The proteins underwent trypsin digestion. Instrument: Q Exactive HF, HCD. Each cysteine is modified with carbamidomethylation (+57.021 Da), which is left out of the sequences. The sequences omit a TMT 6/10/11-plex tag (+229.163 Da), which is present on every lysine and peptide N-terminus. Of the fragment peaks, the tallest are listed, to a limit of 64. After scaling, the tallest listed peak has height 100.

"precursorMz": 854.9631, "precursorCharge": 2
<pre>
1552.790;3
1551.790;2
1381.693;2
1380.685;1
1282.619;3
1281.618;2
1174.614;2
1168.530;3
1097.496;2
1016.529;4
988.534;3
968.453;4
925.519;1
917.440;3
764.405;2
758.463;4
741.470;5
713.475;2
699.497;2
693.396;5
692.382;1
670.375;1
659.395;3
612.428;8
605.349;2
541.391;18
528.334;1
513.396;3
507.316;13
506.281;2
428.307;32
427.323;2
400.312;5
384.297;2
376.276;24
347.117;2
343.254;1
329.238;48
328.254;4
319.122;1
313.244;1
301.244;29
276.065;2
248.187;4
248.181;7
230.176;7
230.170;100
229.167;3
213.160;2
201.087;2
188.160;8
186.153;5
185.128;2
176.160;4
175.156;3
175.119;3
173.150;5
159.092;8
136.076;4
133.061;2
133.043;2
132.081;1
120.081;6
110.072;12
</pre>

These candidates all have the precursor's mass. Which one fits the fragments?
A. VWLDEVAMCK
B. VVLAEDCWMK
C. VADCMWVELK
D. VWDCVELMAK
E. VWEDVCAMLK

B, VVLAEDCWMK. Series b and y, matched ions: 3 for A, 14 for B, 3 for C, 3 for D and 3 for E.

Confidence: very strong, 99%
Interpreted peaks:
  376.276 y_1
  507.316 y_2
  693.396 y_3
  968.453 y_5
  1097.496 y_6
  1168.530 y_7
  1281.618 y_8
  1380.685 y_9
  329.238 b_1
  428.307 b_2
  541.391 b_3
  612.428 b_4
  741.470 b_5
  1016.529 b_7
  301.244 a_1
  400.312 a_2
  513.396 a_3
  713.475 a_5
  988.534 a_7
  185.128 int LA
  201.087 int AE
  213.160 int VL
  276.065 int DC
  319.122 int CW-CO
  347.117 int CW
  133.043 imm C(cam)
  159.092 imm W
  230.170 whole tag
  1282.619 y_8 iso1
  1381.693 y_9 iso1